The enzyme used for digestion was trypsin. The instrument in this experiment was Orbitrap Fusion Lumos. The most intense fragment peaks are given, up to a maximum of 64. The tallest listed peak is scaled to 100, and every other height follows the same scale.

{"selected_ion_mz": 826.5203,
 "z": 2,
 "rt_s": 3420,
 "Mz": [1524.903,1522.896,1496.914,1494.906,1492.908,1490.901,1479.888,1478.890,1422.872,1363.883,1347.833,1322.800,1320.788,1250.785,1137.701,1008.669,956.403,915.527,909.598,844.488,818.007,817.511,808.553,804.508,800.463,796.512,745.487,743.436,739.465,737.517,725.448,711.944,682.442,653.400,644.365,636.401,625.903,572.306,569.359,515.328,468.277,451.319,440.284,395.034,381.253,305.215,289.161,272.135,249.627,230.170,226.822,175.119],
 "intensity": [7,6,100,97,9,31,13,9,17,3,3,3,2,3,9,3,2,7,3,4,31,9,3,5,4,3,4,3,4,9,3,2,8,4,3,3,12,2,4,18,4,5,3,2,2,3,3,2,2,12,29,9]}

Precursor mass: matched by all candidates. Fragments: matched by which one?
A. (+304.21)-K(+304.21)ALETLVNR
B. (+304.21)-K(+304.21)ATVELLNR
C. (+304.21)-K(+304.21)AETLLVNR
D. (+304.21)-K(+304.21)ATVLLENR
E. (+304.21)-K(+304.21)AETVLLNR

Which one? B, (+304.21)-K(+304.21)ATVELLNR. Ion matches (b and y): 9 for A, 18 for B, 9 for C, 13 for D and 14 for E.

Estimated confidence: very strong, 99%
Fragment ions: y1 = 175.119, y2 = 289.161, y4 = 515.328, y5 = 644.365, y6 = 743.436, y7 = 844.488, y8 = 915.527, b1 = 737.517, b2 = 808.553, b3 = 909.598, b4 = 1008.669, b5 = 1137.701, b5 2+ = 569.359, b6 = 1250.785, b6 2+ = 625.903, b7 = 1363.883, b7 2+ = 682.442, b8 2+ = 739.465, y2-NH3 = 272.135, prec-H2O 2+ = 817.511, prec-NH3 2+ = 818.007, intact tag = 305.215